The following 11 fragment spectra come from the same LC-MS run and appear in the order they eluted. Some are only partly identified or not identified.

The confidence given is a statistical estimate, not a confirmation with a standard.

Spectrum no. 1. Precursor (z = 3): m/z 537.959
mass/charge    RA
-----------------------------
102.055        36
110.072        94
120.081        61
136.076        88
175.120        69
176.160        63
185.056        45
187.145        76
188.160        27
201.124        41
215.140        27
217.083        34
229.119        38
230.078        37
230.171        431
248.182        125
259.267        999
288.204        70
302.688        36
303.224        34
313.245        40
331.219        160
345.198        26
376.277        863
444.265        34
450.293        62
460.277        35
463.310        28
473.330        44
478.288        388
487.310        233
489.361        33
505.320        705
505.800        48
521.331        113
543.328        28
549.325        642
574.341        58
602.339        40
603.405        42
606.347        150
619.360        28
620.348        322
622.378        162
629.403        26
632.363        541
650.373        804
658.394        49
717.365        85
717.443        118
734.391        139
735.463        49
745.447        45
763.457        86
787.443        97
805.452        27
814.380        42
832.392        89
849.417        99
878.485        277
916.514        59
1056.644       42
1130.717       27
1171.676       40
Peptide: (+229.16)-TFATLDNN(+0.98)EK(+229.16) (very strong)
Precursor neutral mass: 1610.855 Da
Peak identities:
mz,ion
102.055,Imm-E
120.081,Imm-F
187.145,internal TL-CO
201.124,internal LD-CO
215.140,internal TL
229.119,internal LD
230.078,internal DN
230.171,intact tag
303.224,a1
331.219,b1
376.277,y1
450.293,a2
460.277,b2-H2O
478.288,b2
487.310,y2-H2O
505.320,y2
521.331,a3
549.325,b3
602.339,y3-H2O
620.348,y3
622.378,a4
632.363,b4-H2O
650.373,b4
717.365,y4-NH3
734.391,y4
735.463,a5
745.447,b5-H2O
763.457,b5
832.392,y5-NH3
849.417,y5
878.485,b6

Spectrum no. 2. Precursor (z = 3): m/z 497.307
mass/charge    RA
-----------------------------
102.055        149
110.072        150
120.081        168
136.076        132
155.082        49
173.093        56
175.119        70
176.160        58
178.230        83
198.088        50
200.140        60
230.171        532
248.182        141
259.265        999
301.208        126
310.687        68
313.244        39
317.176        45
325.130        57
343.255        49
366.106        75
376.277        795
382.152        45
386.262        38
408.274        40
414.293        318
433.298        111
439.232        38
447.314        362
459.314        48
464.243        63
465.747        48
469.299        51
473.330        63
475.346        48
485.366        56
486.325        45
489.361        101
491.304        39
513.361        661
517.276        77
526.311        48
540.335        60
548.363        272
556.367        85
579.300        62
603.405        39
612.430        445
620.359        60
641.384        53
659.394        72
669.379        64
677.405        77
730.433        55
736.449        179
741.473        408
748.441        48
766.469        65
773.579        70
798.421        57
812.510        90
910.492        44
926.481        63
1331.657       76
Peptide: (+229.16)-ALVVEAETAK(+229.16) isolated at M+1 (very strong)
Precursor neutral mass: 1488.899 Da (M+1 peak)
Peak identities:
mz,ion
102.055,Imm-E
155.082,internal TA-H2O
173.093,internal TA
230.171,intact tag
301.208,b1
376.277,y1
414.293,b2
447.314,y2
485.366,a3
513.361,b3
548.363,y3
612.430,b4
659.394,y4-H2O
677.405,y4
730.433,y5-H2O
741.473,b5
748.441,y5
812.510,b6

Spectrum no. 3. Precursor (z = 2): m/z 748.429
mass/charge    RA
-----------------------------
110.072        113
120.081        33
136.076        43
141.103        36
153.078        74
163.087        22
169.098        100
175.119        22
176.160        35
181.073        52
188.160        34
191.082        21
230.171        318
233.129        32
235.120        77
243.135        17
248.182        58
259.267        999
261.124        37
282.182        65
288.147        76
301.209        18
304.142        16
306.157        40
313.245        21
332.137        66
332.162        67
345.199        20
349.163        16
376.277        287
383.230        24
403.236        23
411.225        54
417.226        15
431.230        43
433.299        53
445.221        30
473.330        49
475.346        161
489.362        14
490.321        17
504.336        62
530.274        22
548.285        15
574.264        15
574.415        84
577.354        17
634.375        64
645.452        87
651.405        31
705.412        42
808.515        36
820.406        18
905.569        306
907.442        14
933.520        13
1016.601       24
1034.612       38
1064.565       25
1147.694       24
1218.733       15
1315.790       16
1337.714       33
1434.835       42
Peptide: (+229.16)-AQEFDSVIK(+229.16) isolated at M+1 (weak)
Precursor neutral mass: 1494.843 Da (M+1 peak)
Peak identities:
mz,ion
120.081,Imm-F
230.171,intact tag
301.209,b1
376.277,y1
489.362,y2
820.406,b5
907.442,b6

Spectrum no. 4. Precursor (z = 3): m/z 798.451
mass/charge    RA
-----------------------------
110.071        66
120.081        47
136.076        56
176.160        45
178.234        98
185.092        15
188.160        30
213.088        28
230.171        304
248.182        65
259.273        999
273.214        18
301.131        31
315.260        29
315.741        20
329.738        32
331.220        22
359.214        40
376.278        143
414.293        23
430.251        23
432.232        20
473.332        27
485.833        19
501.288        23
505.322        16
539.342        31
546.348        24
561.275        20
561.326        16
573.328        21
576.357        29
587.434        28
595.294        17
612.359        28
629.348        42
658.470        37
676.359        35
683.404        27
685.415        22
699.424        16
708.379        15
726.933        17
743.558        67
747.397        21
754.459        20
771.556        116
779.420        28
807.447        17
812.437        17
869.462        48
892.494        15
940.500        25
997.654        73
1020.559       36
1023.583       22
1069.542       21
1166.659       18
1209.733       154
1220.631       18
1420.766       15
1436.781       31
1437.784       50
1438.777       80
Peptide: (+229.16)-K(+229.16)ALPEPDIEAGSGEYK(+229.16) isolated at M+2 (very strong)
Precursor neutral mass: 2392.331 Da (M+2 peak)
Peak identities:
mz,ion
136.076,Imm-Y
230.171,intact tag
329.738,b2^2+
376.278,y1
539.342,y2
587.434,b1
658.470,b2
708.379,y4-NH3
743.558,a3
771.556,b3
812.437,y5
869.462,y6
940.500,y7
997.654,b5
1069.542,y8
1209.733,b7

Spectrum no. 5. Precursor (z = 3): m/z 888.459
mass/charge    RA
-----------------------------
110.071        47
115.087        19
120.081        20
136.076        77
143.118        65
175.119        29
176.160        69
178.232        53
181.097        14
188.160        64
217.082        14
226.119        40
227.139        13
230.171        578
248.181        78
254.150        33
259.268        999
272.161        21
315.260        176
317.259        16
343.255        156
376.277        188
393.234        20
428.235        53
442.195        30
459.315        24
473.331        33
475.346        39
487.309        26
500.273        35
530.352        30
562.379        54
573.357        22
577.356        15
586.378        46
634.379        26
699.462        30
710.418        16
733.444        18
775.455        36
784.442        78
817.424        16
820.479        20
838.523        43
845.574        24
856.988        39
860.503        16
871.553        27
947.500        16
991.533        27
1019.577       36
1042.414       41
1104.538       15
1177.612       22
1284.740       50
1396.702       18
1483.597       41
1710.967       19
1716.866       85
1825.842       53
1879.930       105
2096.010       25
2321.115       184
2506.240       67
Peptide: (+229.16)-LPQTDYPAASEQASDYISVK(+229.16), carrying a sodium ion in place of a proton (+21.982 Da) at an undetermined site (weak)
Precursor neutral mass: 2662.355 Da
Peak identities:
mz,ion
136.076,Imm-Y
230.171,intact tag
315.260,a1
343.255,b1
376.277,y1
442.195,internal PQTD
475.346,y2
562.379,y3
784.442,b5
838.523,y5
947.500,b6
1716.866,y14
1825.842,b15
1879.930,y15
2096.010,y17
2321.115,y19

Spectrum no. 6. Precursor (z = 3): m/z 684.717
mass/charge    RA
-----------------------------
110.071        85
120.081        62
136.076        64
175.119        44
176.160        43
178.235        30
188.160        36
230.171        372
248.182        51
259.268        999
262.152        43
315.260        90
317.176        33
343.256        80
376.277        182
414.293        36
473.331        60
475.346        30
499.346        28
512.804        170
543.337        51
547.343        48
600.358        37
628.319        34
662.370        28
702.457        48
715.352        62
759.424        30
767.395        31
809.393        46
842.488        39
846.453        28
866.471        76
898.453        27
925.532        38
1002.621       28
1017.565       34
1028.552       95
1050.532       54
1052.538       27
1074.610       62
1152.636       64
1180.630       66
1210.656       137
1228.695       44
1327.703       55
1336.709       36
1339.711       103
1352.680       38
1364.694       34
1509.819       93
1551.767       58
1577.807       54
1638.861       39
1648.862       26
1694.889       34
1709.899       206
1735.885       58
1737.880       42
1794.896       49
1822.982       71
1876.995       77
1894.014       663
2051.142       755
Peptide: (+229.16)-IAEGLEADVSQVNVK(+229.16) + a sodium ion in place of a proton (+21.982 Da) (site open) (strong)
Precursor neutral mass: 2051.129 Da
Peak identities:
mz,ion
230.171,intact tag
315.260,a1
343.256,b1
376.277,y1
414.293,b2
475.346,y2
543.337,b3
600.358,b4
842.488,b6
846.453,y14-H2O^2+
1002.621,y7
1050.532,b8
1210.656,y9
1339.711,y10
1364.694,b11
1509.819,y12
1577.807,b13
1638.861,y13
1709.899,y14

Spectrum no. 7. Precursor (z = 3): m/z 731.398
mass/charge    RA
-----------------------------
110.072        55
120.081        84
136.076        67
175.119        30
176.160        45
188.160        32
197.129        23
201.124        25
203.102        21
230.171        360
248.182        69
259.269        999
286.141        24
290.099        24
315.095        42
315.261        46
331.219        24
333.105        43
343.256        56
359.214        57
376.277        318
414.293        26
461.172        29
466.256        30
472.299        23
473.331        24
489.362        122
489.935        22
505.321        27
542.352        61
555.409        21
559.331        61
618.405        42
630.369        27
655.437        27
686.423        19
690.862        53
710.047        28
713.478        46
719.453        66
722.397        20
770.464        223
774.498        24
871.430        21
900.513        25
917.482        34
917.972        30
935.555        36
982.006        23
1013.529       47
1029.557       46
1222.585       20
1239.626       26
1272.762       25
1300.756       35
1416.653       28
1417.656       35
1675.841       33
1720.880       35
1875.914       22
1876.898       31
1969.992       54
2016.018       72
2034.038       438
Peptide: (+229.16)-EISYIQAEGFAGGELK(+229.16) with a sodium ion in place of a proton (+21.982 Da); the site is not settled (weak)
Precursor neutral mass: 2191.172 Da
Peak identities:
mz,ion
120.081,Imm-F
136.076,Imm-Y
230.171,intact tag
331.219,a1
359.214,b1
376.277,y1
472.299,b2
489.362,y2
559.331,b3
618.405,y3
722.397,b4
917.482,y15^2+
1720.880,y14

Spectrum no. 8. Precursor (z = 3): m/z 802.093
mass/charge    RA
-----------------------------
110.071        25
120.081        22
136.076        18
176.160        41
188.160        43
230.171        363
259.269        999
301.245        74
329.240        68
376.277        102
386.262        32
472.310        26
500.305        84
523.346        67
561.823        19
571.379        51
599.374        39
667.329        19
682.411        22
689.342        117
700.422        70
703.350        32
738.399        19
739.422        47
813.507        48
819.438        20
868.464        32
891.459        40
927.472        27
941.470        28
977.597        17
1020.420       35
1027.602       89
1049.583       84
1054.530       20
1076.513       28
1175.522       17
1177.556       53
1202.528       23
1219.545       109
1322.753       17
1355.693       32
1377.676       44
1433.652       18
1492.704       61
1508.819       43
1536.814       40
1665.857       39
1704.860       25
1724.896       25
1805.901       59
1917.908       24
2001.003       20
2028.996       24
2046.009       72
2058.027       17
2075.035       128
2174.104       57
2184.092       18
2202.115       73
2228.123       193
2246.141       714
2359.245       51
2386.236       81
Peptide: (+229.16)-VGNVTLVDTVTGEESEFK(+229.16) plus a sodium ion in place of a proton (+21.982 Da), site not determined (strong)
Precursor neutral mass: 2403.257 Da
Peak identities:
mz,ion
120.081,Imm-F
230.171,intact tag
301.245,a1
329.240,b1
376.277,y1
386.262,b2
472.310,a3
500.305,b3
523.346,y2
571.379,a4
599.374,b4
682.411,b5-H2O
689.342,y10^2+
700.422,b5
739.422,y4
813.507,b6
868.464,y5
1027.602,b8
1076.513,y7
1177.556,y8
1377.676,y10
1492.704,y11
1508.819,a13
1536.814,b13
1665.857,b14
1704.860,y13
1805.901,y14
2001.003,y16-H2O
2028.996,b17
2058.027,y17-H2O

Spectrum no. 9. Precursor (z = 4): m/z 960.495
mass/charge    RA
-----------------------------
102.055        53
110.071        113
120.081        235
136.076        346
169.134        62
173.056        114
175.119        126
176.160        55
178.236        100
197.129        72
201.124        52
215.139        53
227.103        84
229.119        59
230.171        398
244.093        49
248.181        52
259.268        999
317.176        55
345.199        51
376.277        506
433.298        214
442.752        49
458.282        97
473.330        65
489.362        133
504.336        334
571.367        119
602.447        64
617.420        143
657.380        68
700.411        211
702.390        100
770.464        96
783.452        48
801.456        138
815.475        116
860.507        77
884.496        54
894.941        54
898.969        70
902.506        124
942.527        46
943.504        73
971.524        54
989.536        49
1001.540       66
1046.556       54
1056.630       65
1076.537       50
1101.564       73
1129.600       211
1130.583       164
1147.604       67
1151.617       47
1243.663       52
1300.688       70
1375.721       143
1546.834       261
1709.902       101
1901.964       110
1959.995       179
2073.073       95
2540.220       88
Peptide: (+229.16)-DIIETTSGTIDYVELYSYPELEPVNEIAGK(+229.16) with a sodium ion in place of a proton (+21.982 Da); the site is not settled (strong)
Precursor neutral mass: 3837.951 Da
Peak identities:
mz,ion
102.055,Imm-E
136.076,Imm-Y
169.134,internal PV-CO
197.129,internal PV
201.124,internal ID-CO
215.139,internal TI
227.103,internal PE
229.119,internal ID
230.171,intact tag
244.093,internal NE
345.199,b1
376.277,y1
433.298,y2
458.282,b2
504.336,y3
571.367,b3
617.420,y4
700.411,b4
783.452,b5-H2O
801.456,b5
860.507,y6
884.496,b6-H2O
898.969,y14^2+
902.506,b6
971.524,b7-H2O
989.536,b7
1046.556,b8
1056.630,y8
1101.564,y17^2+
1129.600,b9-H2O
1147.604,b9
1375.721,b11
1546.834,y12
1709.902,y13
1959.995,y15
2073.073,y16

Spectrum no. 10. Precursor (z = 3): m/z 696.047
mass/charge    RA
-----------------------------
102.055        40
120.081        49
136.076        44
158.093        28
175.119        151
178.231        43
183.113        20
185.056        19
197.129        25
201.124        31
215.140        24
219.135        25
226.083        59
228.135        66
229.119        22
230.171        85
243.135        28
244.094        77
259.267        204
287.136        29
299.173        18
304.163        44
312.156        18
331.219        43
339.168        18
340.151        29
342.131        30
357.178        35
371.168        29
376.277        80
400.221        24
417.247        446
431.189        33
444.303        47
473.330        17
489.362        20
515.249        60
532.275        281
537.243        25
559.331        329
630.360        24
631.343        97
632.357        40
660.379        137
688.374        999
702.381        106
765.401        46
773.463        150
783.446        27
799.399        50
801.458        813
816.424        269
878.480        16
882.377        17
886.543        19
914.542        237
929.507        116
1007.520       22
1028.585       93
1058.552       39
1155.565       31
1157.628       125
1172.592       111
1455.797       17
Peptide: (+229.16)-TLDEIINELNAVN(+0.98)LER (very strong)
Precursor neutral mass: 2085.119 Da
Peak identities:
mz,ion
102.055,Imm-E
158.093,y1-NH3
175.119,y1
201.124,internal LD-CO
215.140,internal EI-CO
226.083,internal NE-H2O
228.135,internal IN
229.119,internal LD
230.171,intact tag
243.135,internal EI
244.094,internal NE
287.136,y2-NH3
299.173,internal LNA
304.163,y2
331.219,b1
339.168,internal INE-H2O
357.178,internal INE
400.221,y3-NH3
417.247,y3
444.303,b2
515.249,y4-NH3
532.275,y4
559.331,b3
631.343,y5
660.379,a4
688.374,b4
702.381,y6
773.463,a5
783.446,b5-H2O
799.399,y7-NH3
801.458,b5
816.424,y7
886.543,a6
914.542,b6
929.507,y8
1028.585,b7
1058.552,y9
1155.565,y10-NH3
1157.628,b8
1172.592,y10
1455.797,b11

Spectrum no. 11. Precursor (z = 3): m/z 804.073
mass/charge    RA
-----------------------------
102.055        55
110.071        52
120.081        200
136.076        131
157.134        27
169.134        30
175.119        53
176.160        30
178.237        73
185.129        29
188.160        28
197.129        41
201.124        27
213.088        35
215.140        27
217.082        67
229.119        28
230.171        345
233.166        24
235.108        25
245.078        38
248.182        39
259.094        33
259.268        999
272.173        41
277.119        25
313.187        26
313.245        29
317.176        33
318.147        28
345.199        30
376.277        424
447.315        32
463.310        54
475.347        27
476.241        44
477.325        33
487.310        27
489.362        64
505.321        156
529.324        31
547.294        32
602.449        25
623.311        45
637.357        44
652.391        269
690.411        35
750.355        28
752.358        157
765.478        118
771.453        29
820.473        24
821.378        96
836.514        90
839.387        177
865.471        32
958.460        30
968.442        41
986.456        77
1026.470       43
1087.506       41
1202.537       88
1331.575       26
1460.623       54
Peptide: (+229.16)-DMFESFTDEEIAIFEK(+229.16) isolated at M+1 (very strong)
Precursor neutral mass: 2409.197 Da (M+1 peak)
Peak identities:
mz,ion
102.055,Imm-E
120.081,Imm-F
157.134,internal IA-CO
185.129,internal IA
217.082,internal ES
230.171,intact tag
235.108,internal SF
245.078,internal DE
259.094,internal EE
277.119,internal FE
345.199,b1
376.277,y1
476.241,b2
487.310,y2-H2O
505.321,y2
623.311,b3
652.391,y3
752.358,b4
765.478,y4
821.378,b5-H2O
836.514,y5
839.387,b5
958.460,a6
968.442,b6-H2O
986.456,b6
1087.506,b7
1202.537,b8
1331.575,b9
1460.623,b10

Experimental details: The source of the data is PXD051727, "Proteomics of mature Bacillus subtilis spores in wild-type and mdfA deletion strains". The sample material stems from Bacillus subtilis PY79. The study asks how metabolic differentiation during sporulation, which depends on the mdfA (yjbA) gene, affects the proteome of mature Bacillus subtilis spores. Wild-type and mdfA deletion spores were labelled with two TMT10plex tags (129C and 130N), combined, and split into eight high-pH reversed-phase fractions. Sample conditions: strain: PY79; material: mature spores; extract: high pH reversed-phase peptide fraction; fraction: 3. Digest: trypsin. Instrument: Orbitrap Fusion.